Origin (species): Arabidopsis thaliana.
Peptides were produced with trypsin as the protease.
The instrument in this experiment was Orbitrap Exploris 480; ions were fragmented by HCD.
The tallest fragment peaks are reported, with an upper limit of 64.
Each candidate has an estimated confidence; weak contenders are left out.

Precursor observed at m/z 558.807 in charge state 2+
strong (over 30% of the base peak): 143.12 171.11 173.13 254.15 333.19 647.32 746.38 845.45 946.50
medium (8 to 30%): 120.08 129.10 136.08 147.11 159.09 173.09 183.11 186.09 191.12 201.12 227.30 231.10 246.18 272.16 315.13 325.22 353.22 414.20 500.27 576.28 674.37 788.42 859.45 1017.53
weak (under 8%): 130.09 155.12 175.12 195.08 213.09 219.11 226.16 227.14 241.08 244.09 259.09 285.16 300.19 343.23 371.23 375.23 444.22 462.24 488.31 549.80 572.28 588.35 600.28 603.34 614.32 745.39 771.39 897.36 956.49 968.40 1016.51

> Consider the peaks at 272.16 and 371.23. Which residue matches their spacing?
It works out to 99.07, which fits valine (V) (residue mass 99.07).

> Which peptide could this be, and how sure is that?
VATVVANEWK
Probability: 0.99

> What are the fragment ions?
y6 746.38, y5 647.32, b2 171.11, a2 143.12, internal-TV-CO 173.13, y8 946.50, b3-H2O 254.15, y2 333.19, y7 845.45, b3 272.16, internal-TV 201.12, y9 1017.53, y1-H2O 129.10, y1 147.11, y4 576.28, b4-H2O 353.22, y9-H2O²⁺ 500.27, internal-ANE 315.13, internal-VANE 414.20, immonium W 159.09, internal-AT 173.09, internal-TV-H2O 183.11, internal-AN 186.09, y3 462.24, y1-NH3 130.09, b4 371.23, internal-NE 244.09, y3-H2O 444.22, internal-VAN 285.16, a4 343.23, internal-TVV 300.19, p-H2O²⁺ 549.80

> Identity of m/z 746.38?
The annotation at m/z 746.38 is y6, which stands for the last 6 residues (VANEWK), charge 1+.

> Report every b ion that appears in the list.
b2, b3 and b4.

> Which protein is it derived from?
Microtubule-associated protein 70-1 (MAP70.1, Q9C9X0), residues 317 to 326 (shared; other genes: 13).